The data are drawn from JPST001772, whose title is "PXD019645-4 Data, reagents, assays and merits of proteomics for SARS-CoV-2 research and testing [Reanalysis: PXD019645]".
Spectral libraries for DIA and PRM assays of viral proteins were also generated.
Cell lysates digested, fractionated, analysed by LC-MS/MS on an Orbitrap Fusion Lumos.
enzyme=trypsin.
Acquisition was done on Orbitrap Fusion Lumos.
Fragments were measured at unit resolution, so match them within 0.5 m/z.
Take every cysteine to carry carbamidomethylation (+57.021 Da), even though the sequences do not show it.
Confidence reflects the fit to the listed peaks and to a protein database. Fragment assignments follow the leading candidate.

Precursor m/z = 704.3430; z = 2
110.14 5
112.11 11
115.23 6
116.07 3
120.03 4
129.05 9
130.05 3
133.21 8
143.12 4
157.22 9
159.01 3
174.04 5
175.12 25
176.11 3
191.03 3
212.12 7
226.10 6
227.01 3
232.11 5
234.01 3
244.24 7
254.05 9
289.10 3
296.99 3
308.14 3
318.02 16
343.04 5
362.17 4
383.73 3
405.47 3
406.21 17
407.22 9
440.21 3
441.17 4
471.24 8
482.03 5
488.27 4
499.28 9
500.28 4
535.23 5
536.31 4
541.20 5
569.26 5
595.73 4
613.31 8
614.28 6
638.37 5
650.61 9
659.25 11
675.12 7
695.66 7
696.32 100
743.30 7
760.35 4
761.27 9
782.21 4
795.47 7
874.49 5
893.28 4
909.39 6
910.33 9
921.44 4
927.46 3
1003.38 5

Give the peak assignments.
696.32 precursor-NH3^2, 175.12 y1, 406.21 y3, 499.28 b4, 254.05 b2-NH3, 157.22 y1-H2O, 129.05 a1, 471.24 a4, 613.31 b5, 795.47 y6, 743.30 b6-NH3, 909.39 y7, 535.23 y4, 569.26 y9^2, 760.35 b6, 120.03 F immonium, 500.28 b4 13C

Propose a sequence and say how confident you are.
RNVENFLEACR 0.99